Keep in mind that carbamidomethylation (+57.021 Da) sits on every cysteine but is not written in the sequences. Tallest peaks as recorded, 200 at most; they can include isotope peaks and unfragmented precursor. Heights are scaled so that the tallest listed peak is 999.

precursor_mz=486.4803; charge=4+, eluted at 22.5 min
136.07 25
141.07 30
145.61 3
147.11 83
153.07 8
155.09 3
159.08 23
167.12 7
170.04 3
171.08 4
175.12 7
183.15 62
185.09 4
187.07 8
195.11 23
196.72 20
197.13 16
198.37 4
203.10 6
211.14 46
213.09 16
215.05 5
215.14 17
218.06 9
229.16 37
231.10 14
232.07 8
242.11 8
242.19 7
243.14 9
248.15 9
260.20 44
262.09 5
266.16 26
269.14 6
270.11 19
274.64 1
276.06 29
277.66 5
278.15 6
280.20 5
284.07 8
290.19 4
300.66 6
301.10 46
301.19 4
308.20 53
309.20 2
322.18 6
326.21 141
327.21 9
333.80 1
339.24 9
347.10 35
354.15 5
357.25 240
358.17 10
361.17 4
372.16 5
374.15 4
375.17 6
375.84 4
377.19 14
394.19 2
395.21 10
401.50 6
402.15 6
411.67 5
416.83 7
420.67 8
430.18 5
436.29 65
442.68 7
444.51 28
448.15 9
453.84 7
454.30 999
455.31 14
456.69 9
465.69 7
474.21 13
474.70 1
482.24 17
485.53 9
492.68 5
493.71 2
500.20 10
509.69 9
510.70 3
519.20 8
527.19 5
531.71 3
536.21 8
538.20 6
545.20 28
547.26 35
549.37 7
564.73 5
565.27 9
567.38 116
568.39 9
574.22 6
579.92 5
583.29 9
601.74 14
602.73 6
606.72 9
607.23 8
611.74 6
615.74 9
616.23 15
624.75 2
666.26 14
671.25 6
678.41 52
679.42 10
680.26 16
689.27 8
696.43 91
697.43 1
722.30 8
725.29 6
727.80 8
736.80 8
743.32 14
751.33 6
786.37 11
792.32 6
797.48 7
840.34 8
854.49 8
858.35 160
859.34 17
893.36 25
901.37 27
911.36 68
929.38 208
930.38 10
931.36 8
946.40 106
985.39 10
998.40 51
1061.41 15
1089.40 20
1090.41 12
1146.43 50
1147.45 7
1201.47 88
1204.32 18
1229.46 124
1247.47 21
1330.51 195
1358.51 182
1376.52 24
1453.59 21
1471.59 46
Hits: {"HKESTCDACGTELPPLK": 0.99}
Mods: only the fixed ones; Formula: C80H131N23O29S2; Explained intensity: 70%; Protein's organism: Sordaria macrospora; Neutral mass: 1941.892 Da; Order not fixed by the main ion series: H1-K2
Assigned peaks: internal GT-H2O at 141.07, y1 at 147.11, internal GT at 159.08, internal PP-CO at 167.12, internal LP-CO at 183.15, internal DA at 187.07, internal PP at 195.11, internal TE-CO at 203.10, internal LP at 211.14, internal TE-H2O at 213.09, internal EL-CO at 215.14, internal CG at 218.06, internal TE at 231.10, internal AC at 232.07, y2-H2O at 242.19, internal EL at 243.14, b2-H2O at 248.15, y2 at 260.20, internal TC at 262.09, b2 at 266.16, internal CD at 276.06, internal LPP at 308.20, internal LPP M+1 at 309.20, y3-H2O at 339.24, internal CDA at 347.10, y3 at 357.25, b6^2+ at 372.16, b3-H2O at 377.19, b3 at 395.21, b7-H2O^2+ at 420.67, y4-H2O at 436.29, internal TCDA at 448.15, y4 at 454.30, y4 M+1 at 455.31, b4 at 482.24, b9-H2O^2+ at 536.21, b9^2+ at 545.20, b5-H2O at 565.27, y5 at 567.38, y5 M+1 at 568.39, b5 at 583.29, y6-H2O at 678.41, y6-H2O M+1 at 679.42, y6 at 696.43, y6 M+1 at 697.43, b6 at 743.32, y7 at 797.48, b7-H2O at 840.34, y8 at 854.49, b7 at 858.35, b8-H2O at 911.36, b8 at 929.38, b8 M+1 at 930.38, a9 at 1061.41, b9 at 1089.40, b9 M+1 at 1090.41, b10 at 1146.43, b11-H2O at 1229.46, b11 at 1247.47, b12-H2O at 1358.51, b12 at 1376.52, b13-H2O at 1471.59

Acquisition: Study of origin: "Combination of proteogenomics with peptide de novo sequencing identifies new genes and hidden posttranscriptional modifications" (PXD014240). Origin (species): Sordaria macrospora. Conditions of this sample: strain: R19027 (wild type); genotype: wild type; genome: PRJNA391581; material: mycelium; time: 7 days; medium: BMM liquid medium; method: trypsin digestion, pH 8. enzyme=trypsin.